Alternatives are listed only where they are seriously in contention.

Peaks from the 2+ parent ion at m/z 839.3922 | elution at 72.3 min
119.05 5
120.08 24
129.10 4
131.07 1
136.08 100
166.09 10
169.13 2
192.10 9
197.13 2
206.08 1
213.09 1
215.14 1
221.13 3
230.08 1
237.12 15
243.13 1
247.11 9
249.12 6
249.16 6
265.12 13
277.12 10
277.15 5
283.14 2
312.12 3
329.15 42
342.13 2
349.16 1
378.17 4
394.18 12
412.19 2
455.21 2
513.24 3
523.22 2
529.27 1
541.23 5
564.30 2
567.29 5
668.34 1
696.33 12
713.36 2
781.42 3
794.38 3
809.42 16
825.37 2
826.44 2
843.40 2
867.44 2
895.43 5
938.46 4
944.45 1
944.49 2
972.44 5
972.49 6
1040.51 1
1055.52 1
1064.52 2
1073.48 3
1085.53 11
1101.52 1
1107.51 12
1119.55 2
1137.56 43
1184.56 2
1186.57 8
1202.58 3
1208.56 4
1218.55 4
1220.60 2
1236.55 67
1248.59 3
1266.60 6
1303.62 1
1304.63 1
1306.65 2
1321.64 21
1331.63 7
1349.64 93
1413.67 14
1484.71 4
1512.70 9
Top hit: YTFEPRTPDELYF
Est. probability: 99%
PTMs: none
Chemical formula: C80H108N16O24
Calculated monoisotopic mass: 1676.7722 Da
Intensity explained: 84%
Bond coverage: 10 of 12
Organism: Homo sapiens
Measured neutral mass: 1676.770 Da
Order not fixed by the main ion series: Y1-T2, P8-D9
Explained peaks: imm(F) 120.08 | imm(Y) 136.08 | y1 166.09 | internal PD 213.09 | internal EL-28 215.14 | internal TF-28 221.13 | a2 237.12 | internal EL 243.13 | b2-18 247.11 | internal TF 249.12 | internal LY-28 249.16 | b2 265.12 | internal FE 277.12 | internal LY 277.15 | y2 329.15 | internal PDE 342.13 | internal TFE 378.17 | b3-18 394.18 | b3 412.19 | internal PDEL 455.21 | a4 513.24 | b4-18 523.22 | b4 541.23 | internal PRTPD 567.29 | internal PRTPDE 696.33 | b6 794.38 | a7 867.44 | b7 895.43 | y8 1040.51 | b9 1107.51 | y9-18 1119.55 | y9 1137.56 | a10 1208.56 | b10-18 1218.55 | b10 1236.55 | y10-18 1248.59 | y10 1266.60 | a11 1321.64 | b11-18 1331.63 | b11 1349.64 | y11 1413.67 | a12 1484.71 | b12 1512.70

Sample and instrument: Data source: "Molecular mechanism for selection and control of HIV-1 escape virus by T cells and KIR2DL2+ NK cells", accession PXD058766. The study covers Homo sapiens and Human immunodeficiency virus 1. Experimental condition: strain: CD4.221-C*12:02; material: B lymphoblastoid cells; treatment: HIV-1 NL4-3 PolV472A infection; genotype: virus Pol V472A mutant; time: 3 days post infection; extract: HLA class I peptides (W6/32 immunoprecipitation); fraction: even fraction pool. No protease digestion was performed before the peptides were measured. The instrument was Q Exactive HF.